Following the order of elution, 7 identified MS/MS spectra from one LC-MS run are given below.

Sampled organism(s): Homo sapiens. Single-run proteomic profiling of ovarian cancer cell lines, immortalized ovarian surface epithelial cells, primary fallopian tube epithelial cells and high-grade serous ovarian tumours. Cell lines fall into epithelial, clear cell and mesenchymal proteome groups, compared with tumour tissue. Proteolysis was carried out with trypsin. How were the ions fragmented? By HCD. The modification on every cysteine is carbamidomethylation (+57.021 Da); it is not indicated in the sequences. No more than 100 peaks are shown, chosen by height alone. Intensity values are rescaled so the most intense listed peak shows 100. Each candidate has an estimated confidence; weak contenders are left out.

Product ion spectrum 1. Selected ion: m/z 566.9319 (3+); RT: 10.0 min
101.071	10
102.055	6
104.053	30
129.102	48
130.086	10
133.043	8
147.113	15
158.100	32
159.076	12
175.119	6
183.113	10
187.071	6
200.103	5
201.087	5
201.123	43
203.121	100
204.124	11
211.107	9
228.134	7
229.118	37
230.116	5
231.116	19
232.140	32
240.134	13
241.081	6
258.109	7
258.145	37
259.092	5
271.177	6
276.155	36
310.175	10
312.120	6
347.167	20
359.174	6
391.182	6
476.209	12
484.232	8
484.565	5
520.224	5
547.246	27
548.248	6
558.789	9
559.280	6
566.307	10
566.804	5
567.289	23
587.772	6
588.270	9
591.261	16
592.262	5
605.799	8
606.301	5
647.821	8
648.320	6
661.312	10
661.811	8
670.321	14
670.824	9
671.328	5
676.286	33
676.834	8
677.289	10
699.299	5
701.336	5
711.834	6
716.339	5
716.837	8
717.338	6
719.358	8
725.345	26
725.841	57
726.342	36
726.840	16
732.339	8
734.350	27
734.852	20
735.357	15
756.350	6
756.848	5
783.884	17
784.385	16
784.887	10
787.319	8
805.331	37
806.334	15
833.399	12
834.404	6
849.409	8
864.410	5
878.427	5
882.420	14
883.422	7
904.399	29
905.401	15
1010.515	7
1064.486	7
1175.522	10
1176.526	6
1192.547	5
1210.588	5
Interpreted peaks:
147.113: y1
276.155: y2
391.182: y3
520.224: y4
591.261: y5
719.358: y6
882.420: y7
1010.515: y8
1210.588: y10
605.799: y10++
670.321: y11++
734.350: y12++
783.884: y13++
231.116: b2
359.174: b3
711.834: b12++
129.102: y1-H2O
130.086: y1-NH3
258.145: y2-H2O
864.410: y7-H2O
661.312: y11-H2O++
725.345: y12-H2O++
725.841: y12-NH3++
203.121: a2
849.409: parent++
201.087: internal EA
228.134: internal VQ
258.109: internal QE
101.071: imm(Q)
102.055: imm(E)
104.053: imm(M)
204.124: a2 isotope
592.262: y5 isotope
606.301: y10++ isotope
661.811: y11-H2O++ isotope
670.824: y11++ isotope
671.328: y11++ 2nd isotope
726.342: y12-NH3++ isotope
726.840: y12-NH3++ 2nd isotope
734.852: y12++ isotope
735.357: y12++ 2nd isotope
784.385: y13++ isotope
784.887: y13++ 2nd isotope
883.422: y7 isotope
Proposed peptide: MVQEAEKYKAEDEK with an M+1 precursor
Chance of being right: 90%
Modified residues: none
Theoretical neutral mass: 1696.7978 Da
Backbone bonds with an ion: 12 of 13
Precursor neutral mass: 1697.774 Da (M+1 peak)

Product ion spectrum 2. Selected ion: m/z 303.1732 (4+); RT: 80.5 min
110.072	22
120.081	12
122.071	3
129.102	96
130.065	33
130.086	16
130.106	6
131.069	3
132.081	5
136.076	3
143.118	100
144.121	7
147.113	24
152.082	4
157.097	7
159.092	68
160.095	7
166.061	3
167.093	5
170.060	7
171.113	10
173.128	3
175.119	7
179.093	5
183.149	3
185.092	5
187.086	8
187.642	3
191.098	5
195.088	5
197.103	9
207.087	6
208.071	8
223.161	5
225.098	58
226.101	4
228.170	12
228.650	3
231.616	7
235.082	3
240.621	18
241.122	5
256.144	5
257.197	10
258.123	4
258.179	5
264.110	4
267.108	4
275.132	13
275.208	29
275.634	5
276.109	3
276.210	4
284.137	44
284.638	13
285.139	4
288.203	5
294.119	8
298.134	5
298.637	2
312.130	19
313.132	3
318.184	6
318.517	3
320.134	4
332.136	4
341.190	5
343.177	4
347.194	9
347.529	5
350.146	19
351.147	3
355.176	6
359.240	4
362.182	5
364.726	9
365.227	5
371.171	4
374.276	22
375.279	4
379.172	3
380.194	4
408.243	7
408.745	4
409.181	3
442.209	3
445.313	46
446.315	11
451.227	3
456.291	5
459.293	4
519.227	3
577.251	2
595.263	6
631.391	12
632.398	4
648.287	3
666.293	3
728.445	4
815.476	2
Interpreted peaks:
147.113: y1
275.208: y2
374.276: y3
187.642: y3++
445.313: y4
223.161: y4++
631.391: y5
728.445: y6
364.726: y6++
815.476: y7
408.243: y7++
318.184: y8+++
347.194: y9+++
171.113: b2
129.102: y1-H2O
130.086: y1-NH3
257.197: y2-H2O
258.179: y2-NH3
143.118: a2
294.119: internal SHS-H2O
312.130: internal SHS
355.176: internal PWA
371.171: internal SPW
409.181: internal SHSP
442.209: internal SPWA
110.072: imm(H)
159.092: imm(W)
130.106: y1-H2O isotope
144.121: a2 isotope
160.095: imm(W) isotope
276.210: y2 isotope
313.132: internal SHS isotope
318.517: y8+++ isotope
347.529: y9+++ isotope
365.227: y6++ isotope
375.279: y3 isotope
408.745: y7++ isotope
446.315: y4 isotope
632.398: y5 isotope
Proposed peptide: GLSHSPWAVKK
Chance of being right: 99%
Modified residues: none
Theoretical neutral mass: 1208.6666 Da
Precursor mass error: -2.4 ppm
Backbone bonds with an ion: 9 of 10
Precursor neutral mass: 1208.664 Da

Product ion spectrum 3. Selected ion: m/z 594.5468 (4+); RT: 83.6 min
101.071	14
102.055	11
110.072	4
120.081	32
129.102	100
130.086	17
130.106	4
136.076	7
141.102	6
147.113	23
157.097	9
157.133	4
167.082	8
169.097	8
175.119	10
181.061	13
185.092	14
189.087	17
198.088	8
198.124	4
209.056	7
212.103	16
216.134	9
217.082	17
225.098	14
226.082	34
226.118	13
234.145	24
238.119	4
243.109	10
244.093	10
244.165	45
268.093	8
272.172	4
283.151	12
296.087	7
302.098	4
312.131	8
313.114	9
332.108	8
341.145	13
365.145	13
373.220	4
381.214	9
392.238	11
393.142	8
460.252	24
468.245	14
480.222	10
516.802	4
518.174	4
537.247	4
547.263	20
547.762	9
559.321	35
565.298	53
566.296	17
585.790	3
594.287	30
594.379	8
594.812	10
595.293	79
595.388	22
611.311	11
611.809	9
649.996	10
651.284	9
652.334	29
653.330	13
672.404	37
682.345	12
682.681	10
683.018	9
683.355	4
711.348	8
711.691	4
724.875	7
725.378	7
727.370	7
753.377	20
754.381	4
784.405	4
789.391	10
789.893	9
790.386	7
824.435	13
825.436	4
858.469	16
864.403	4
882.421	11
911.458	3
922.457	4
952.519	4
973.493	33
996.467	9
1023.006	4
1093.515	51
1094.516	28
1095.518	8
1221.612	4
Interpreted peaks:
147.113: y1
234.145: y2
381.214: y3
468.245: y4
565.298: y5
283.151: y5++
652.334: y6
753.377: y7
882.421: y8
996.467: y9
1093.515: y10
547.263: y10++
1221.612: y11
611.311: y11++
724.875: y13++
789.391: y14++
649.996: y18+++
1023.006: y19++
682.345: y19+++
711.348: y20+++
243.109: b2
129.102: y1-H2O
130.086: y1-NH3
216.134: y2-H2O
864.403: y8-H2O
225.098: b2-H2O
226.082: b2-NH3
312.131: b3-H2O
313.114: b3-NH3
480.222: b5-H2O
537.247: b6-H2O
651.284: b7-H2O
101.071: a1
141.102: internal PA-CO
157.097: internal SP-CO
167.082: internal SP-H2O
169.097: internal PA
185.092: internal SP
189.087: internal TS
212.103: internal PN
226.118: internal PAG
244.093: internal EN
341.145: internal PNE
102.055: imm(E)
120.081: imm(F)
130.106: y1-H2O isotope
547.762: y10++ isotope
566.296: y5 isotope
611.809: y11++ isotope
682.681: y19+++ isotope
683.018: y19+++ 2nd isotope
683.355: y19+++ 3rd isotope
725.378: y13++ isotope
754.381: y7 isotope
789.893: y14++ isotope
1094.516: y10 isotope
1095.518: y10 2nd isotope
Proposed peptide: QNSPAGNKENIKPNETSPSFSK with an M+1 precursor
Chance of being right: 90%
Modified residues: none
Theoretical neutral mass: 2373.1561 Da
Backbone bonds with an ion: 16 of 21
Precursor neutral mass: 2374.158 Da (M+1 peak)

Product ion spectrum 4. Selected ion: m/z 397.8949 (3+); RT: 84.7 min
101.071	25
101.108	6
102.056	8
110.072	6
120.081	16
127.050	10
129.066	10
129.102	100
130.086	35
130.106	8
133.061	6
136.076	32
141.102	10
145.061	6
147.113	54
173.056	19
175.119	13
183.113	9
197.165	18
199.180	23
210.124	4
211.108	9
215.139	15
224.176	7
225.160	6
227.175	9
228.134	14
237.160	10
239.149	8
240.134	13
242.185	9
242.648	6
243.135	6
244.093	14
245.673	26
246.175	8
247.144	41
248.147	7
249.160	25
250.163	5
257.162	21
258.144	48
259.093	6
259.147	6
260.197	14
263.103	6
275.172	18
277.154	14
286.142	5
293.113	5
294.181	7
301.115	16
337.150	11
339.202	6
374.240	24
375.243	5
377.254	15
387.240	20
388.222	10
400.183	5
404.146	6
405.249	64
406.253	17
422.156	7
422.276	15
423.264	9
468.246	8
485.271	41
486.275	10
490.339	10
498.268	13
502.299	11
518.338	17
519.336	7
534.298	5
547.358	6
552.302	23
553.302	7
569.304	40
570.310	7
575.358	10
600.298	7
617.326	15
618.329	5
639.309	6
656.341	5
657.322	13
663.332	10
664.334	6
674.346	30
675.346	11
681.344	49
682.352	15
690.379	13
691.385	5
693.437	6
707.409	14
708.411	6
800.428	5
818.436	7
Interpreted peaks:
147.113: y1
275.172: y2
374.240: y3
502.299: y4
617.326: y5
674.346: y6
242.185: b2
405.249: b3
518.338: b4
575.358: b5
690.379: b6
818.436: b7
129.102: y1-H2O
130.086: y1-NH3
257.162: y2-H2O
258.144: y2-NH3
485.271: y4-NH3
600.298: y5-NH3
656.341: y6-H2O
657.322: y6-NH3
224.176: b2-H2O
225.160: b2-NH3
387.240: b3-H2O
388.222: b3-NH3
800.428: b7-H2O
101.108: a1
377.254: a3
490.339: a4
547.358: a5
286.142: internal IGD
301.115: internal GDQ
400.183: internal GDQV
101.071: imm(Q)
136.076: imm(Y)
130.106: y1-H2O isotope
259.147: y2-NH3 isotope
375.243: y3 isotope
406.253: b3 isotope
486.275: y4-NH3 isotope
618.329: y5 isotope
675.346: y6 isotope
691.385: b6 isotope
Proposed peptide: KIYIGDQVQK
Chance of being right: 99%
Modified residues: none
Theoretical neutral mass: 1190.6659 Da
Precursor mass error: -2.6 ppm
Backbone bonds with an ion: 8 of 9
Precursor neutral mass: 1190.663 Da

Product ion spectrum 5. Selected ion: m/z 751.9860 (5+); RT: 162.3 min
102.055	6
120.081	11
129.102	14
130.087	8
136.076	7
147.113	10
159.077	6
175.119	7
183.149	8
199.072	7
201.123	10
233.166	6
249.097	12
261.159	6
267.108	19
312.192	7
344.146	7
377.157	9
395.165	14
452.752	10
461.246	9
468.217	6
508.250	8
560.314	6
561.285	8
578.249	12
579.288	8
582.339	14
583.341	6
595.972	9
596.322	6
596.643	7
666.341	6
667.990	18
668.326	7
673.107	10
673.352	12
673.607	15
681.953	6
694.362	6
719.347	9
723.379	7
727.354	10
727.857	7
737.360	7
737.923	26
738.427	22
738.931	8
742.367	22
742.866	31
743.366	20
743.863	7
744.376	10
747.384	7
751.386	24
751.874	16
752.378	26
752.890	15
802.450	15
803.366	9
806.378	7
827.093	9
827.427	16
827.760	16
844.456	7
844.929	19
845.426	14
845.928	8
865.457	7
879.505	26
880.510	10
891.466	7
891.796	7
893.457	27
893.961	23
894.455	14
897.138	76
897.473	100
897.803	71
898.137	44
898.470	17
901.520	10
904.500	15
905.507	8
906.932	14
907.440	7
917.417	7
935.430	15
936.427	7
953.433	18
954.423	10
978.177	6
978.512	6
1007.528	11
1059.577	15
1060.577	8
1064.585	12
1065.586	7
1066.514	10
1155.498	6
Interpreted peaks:
147.113: y1
844.929: y16++
893.457: y17++
595.972: y17+++
827.093: y24+++
897.138: y26+++
267.108: b2
395.165: b3
508.250: b4
579.288: b5
737.360: b7
953.433: b9
1066.514: b10
129.102: y1-H2O
130.087: y1-NH3
249.097: b2-H2O
377.157: b3-H2O
719.347: b7-H2O
806.378: b8-H2O
935.430: b9-H2O
468.217: b9-H2O++
102.055: a1
827.427: y24+++ isotope
827.760: y24+++ 2nd isotope
845.426: y16++ isotope
845.928: y16++ 2nd isotope
893.961: y17++ isotope
894.455: y17++ 2nd isotope
897.473: y26+++ isotope
897.803: y26+++ 2nd isotope
898.137: y26+++ 3rd isotope
936.427: b9-H2O isotope
Proposed peptide: EHQLASASELPLGSRPAPQPPVPRPEHCEGAAAGLK with an M+1 precursor
Chance of being right: 90%
Modified residues: only the fixed ones
Theoretical neutral mass: 3753.9009 Da
Backbone bonds with an ion: 11 of 35
Precursor neutral mass: 3754.894 Da (M+1 peak)

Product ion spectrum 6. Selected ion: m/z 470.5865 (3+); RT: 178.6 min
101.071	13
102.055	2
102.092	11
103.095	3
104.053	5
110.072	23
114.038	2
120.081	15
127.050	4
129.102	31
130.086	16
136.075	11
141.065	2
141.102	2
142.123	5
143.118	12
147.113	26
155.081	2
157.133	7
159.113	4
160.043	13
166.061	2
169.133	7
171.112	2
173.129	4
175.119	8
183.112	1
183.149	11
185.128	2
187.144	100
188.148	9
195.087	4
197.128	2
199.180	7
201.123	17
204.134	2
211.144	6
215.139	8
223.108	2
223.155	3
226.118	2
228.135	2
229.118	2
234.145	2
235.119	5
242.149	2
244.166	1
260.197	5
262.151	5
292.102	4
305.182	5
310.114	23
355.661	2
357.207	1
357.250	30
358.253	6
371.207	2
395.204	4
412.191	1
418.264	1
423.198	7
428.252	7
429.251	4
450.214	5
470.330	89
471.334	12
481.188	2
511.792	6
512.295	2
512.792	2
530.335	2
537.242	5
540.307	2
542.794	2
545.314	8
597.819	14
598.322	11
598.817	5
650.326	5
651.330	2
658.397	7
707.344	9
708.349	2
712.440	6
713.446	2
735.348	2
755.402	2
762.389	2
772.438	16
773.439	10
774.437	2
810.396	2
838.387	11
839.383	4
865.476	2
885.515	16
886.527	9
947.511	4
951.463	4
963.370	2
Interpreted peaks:
147.113: y1
260.197: y2
357.250: y3
545.314: y5
658.397: y6
772.438: y7
885.515: y8
511.792: y9++
540.307: y10++
597.819: y11++
215.139: b2
129.102: y1-H2O
130.086: y1-NH3
197.128: b2-H2O
187.144: a2
143.118: internal LG-CO
171.112: internal LG
183.149: internal PL-CO
195.087: internal GH
201.123: internal ID-CO
211.144: internal PL
228.135: internal IN
229.118: internal ID
310.114: internal DGH
423.198: internal IDGH
104.053: imm(M)
110.072: imm(H)
188.148: a2 isotope
358.253: y3 isotope
512.295: y9++ isotope
512.792: y9++ 2nd isotope
598.322: y11++ isotope
773.439: y7 isotope
774.437: y7 2nd isotope
Proposed peptide: TIDGHINLGMPLK with an M+1 precursor
Chance of being right: 90%
Modified residues: none
Theoretical neutral mass: 1407.7544 Da
Backbone bonds with an ion: 10 of 12
Precursor neutral mass: 1408.738 Da (M+1 peak)

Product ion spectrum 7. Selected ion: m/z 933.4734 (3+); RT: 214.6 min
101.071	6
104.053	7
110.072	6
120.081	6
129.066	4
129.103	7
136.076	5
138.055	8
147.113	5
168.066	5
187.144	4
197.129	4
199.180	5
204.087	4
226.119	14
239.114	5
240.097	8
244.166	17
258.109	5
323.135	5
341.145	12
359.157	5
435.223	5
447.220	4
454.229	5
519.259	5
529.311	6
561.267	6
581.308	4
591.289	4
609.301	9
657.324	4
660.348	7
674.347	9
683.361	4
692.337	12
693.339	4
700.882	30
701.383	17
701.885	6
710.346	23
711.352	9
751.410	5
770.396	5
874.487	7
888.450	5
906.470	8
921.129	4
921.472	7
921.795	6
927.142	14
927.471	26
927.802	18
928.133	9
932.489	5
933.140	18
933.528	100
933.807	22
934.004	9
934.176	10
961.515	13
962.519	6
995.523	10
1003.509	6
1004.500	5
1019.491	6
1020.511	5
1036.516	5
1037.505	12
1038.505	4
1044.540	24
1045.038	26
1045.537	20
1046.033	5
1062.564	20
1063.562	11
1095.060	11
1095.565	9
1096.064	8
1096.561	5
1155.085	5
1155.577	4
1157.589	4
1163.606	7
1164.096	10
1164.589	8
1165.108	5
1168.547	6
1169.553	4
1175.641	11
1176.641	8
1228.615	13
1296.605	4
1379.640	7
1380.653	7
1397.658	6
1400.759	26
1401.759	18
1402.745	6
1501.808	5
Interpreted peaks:
147.113: y1
244.166: y2
529.311: y4
660.348: y5
874.487: y7
961.515: y8
1062.564: y9
1175.641: y10
1400.759: y12
700.882: y12++
1501.808: y13
751.410: y13++
1044.540: y18++
1095.060: y19++
258.109: b2
359.157: b3
609.301: b5
710.346: b6
906.470: b8
1037.505: b9
519.259: b9++
1168.547: b10
1296.605: b11
1397.658: b12
129.103: y1-H2O
240.097: b2-H2O
341.145: b3-H2O
454.229: b4-H2O
591.289: b5-H2O
692.337: b6-H2O
888.450: b8-H2O
1019.491: b9-H2O
1379.640: b12-H2O
581.308: a5
927.142: parent-H2O+++
927.471: parent-NH3+++
933.140: parent+++
197.129: internal PV
226.119: internal PQ
239.114: internal HT
101.071: imm(Q)
104.053: imm(M)
110.072: imm(H)
693.339: b6-H2O isotope
701.383: y12++ isotope
701.885: y12++ 2nd isotope
711.352: b6 isotope
927.802: parent-NH3+++ isotope
928.133: parent-NH3+++ 2nd isotope
962.519: y8 isotope
1038.505: b9 isotope
1045.038: y18++ isotope
1045.537: y18++ 2nd isotope
1046.033: y18++ 3rd isotope
1063.562: y9 isotope
1095.565: y19++ isotope
1096.064: y19++ 2nd isotope
1096.561: y19++ 3rd isotope
1169.553: b10 isotope
1176.641: y10 isotope
1380.653: b12-H2O isotope
1401.759: y12 isotope
Proposed peptide: EQTLHTPVMMQTPQLTSTIMREPK with an M+1 precursor
Chance of being right: 90%
Modified residues: none
Theoretical neutral mass: 2796.3972 Da
Backbone bonds with an ion: 17 of 23
Precursor neutral mass: 2797.398 Da (M+1 peak)